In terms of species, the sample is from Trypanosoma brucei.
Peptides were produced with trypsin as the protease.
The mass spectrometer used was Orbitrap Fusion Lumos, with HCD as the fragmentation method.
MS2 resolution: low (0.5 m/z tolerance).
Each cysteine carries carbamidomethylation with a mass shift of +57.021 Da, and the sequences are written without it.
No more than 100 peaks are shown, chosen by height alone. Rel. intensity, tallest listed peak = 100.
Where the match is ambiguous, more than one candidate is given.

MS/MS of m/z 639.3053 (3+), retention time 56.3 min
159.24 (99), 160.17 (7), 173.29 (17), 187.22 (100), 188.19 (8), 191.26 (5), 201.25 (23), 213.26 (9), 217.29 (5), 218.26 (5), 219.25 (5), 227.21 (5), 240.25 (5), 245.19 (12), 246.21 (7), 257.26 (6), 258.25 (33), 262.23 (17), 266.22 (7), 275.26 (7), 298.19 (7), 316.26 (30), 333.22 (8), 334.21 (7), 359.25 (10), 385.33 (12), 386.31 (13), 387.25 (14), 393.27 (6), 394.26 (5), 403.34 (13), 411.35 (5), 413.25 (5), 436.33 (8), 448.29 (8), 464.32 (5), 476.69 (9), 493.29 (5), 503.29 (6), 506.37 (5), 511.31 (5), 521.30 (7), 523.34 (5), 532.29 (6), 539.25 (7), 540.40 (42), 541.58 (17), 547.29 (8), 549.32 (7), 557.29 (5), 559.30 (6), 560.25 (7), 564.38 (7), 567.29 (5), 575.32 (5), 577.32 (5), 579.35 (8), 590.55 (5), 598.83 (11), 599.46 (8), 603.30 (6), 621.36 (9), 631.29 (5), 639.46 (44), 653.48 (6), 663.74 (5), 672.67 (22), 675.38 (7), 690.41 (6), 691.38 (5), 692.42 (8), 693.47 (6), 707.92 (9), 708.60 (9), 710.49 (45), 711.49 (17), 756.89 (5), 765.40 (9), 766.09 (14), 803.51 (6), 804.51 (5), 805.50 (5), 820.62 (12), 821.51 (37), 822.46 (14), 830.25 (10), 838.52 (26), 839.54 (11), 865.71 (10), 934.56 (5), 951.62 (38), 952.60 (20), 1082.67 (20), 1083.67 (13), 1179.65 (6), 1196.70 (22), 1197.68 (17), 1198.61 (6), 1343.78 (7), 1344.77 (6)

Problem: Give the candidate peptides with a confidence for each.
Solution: DAAEDAFNMLQGIHQQK
Confidence: firm
Runners-up: -

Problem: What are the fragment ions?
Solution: 275.26 = y2+ +QK, 403.34 = y3+ +Q, 540.40 = y4+ +H, 653.48 = y5+ +I, 710.49 = y6+ +G, 838.52 = y7+ +Q, 951.62 = y8+ +L, 476.69 = y8++, 1082.67 = y9+ +M, 1196.70 = y10+ +N, 598.83 = y10++, 1343.78 = y11+ +F, 672.67 = y11++, 707.92 = y12++ +A, 765.40 = y13++ +D, 830.25 = y14++ +E, 865.71 = y15++ +A, 187.22 = b2+ +DA, 258.25 = b3+ +A, 387.25 = b4+ +E, 821.51 = b15++, 257.26 = y2-H2O+, 385.33 = y3-H2O+, 386.31 = y3-NH3+, 523.34 = y4-NH3+, 820.62 = y7-H2O+, 934.56 = y8-NH3+, 1179.65 = y10-NH3+, 240.25 = b3-H2O+, 159.24 = a2+, 359.25 = a4+, 541.58 = y4+ M+1, 711.49 = y6+ M+1, 839.54 = y7+ M+1, 952.60 = y8+ M+1, 1083.67 = y9+ M+1, 1197.68 = y10+ M+1, 1344.77 = y11+ M+1

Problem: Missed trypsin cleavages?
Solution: Zero.

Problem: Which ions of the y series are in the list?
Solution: y2, y3, y4, y5, y6, y7, y8, y9, y10, y11, y12, y13, y14 and y15.